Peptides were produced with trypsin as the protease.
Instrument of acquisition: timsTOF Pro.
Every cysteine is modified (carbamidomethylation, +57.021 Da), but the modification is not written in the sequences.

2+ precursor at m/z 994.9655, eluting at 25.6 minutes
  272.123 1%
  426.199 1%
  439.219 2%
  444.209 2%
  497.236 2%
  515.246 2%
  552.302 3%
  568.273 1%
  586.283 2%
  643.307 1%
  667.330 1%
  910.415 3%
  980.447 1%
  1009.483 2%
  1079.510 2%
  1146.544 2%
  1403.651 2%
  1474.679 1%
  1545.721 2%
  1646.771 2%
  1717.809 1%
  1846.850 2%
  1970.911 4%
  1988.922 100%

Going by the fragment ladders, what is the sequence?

The precursor is at m/z 994.9655, its charge is 2+, and its neutral mass is 1987.916 Da.

y ions, from the C-terminus, starting at water plus a proton (19.018):
y? 439.219: +420.201 = an unresolved gap
y? 552.302: +113.083 = L/I
y? 667.330: +115.028 = D
y? 910.415: +243.085 = a gap, perhaps D + Q, or E + N, or G + W
y? 1009.483: +99.068 = V
y? 1146.544: +137.061 = H
y? 1403.651: +257.107 = a gap, perhaps A + W, or E + Q
y? 1474.679: +71.028 = A
y? 1545.721: +71.042 = A
y? 1646.771: +101.050 = T
y? 1717.809: +71.038 = A
y? 1846.850: +129.041 = E
Delta mass, final y ion to intact peptide (MH+): 142.07 = tentatively A + A

Beginning at a proton (1.007), read the b ions from the N-terminus:
b? 272.123: +271.116 = a gap, perhaps D + R
b? 444.209: +172.086 = a gap, perhaps A + T
b? 515.246: +71.037 = A
b? 586.283: +71.037 = A
b? 643.307: +57.024 = G
b? 980.447: +337.140 = an unresolved gap
b? 1079.510: +99.063 = V

Between the cleavages of b 643.307 and y 1146.544, by the precursor mass: 200.08 = a gap, perhaps A + E

These steps get as far as [142.07]EATAAG[200.08]HV[243.085]DL[420.201], leaving the gaps open. L = Leu or Ile.

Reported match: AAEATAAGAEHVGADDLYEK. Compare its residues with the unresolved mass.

AA weighs 142.074, for the gap of 142.07.
AE weighs 200.080, for the gap of 200.08.
GAD weighs 243.086, for the gap of 243.085.
YEK weighs 420.201, for the gap of 420.201.
The whole peptide comes to 1987.912 Da, against 1987.916 measured.

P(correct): 99%
Assignments: y3 (439.22), y4 (552.30), y5 (667.33), y8 (910.42), y9 (1009.48), y10 (1146.54), y13 (1403.65), y14 (1474.68), y15 (1545.72), y16 (1646.77), y17 (1717.81), y18 (1846.85), b3 (272.12), b5 (444.21), b6 (515.25), b7 (586.28), b8 (643.31), b11 (980.45), b12 (1079.51), b5-H2O (426.20), b6-H2O (497.24), b7-H2O (568.27), precursor (1988.92)